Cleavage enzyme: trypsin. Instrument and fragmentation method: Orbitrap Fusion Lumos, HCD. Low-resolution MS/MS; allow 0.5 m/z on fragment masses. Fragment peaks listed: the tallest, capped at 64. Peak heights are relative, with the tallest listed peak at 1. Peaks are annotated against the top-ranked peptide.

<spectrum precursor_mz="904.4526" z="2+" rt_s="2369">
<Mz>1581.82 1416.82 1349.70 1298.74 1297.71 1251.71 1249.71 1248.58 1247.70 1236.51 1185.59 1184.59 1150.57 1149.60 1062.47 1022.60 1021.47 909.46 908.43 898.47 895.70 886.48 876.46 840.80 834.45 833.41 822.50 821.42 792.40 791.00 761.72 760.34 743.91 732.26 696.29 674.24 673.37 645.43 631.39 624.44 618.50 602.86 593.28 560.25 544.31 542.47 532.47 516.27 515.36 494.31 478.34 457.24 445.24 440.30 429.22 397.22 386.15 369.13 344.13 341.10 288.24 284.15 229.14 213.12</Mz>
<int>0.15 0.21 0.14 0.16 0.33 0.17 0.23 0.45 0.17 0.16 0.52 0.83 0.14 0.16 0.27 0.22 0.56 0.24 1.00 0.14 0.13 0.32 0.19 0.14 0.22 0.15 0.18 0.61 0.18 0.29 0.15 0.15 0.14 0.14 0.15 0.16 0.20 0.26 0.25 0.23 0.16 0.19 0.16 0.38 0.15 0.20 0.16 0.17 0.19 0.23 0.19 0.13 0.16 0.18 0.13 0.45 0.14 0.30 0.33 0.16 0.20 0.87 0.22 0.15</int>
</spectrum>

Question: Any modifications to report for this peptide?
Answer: Negative.

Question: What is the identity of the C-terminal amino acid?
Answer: Lysine, K.

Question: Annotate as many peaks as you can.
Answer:
y4 478.34
b5-NH3 494.31
y5 593.28
b6 624.44
y14++ 791.00
y7 821.42
y7 isotope 822.50
precursor-H2O++ 895.70
y8 908.43
y8 isotope 909.46
y9 1021.47
y9 isotope 1022.60
y10 1184.59
y10 isotope 1185.59
y11 1297.71
y11 isotope 1298.74

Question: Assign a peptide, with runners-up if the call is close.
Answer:
  LNPGEIYISPMDLSMK 99%

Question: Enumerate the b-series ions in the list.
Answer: b6.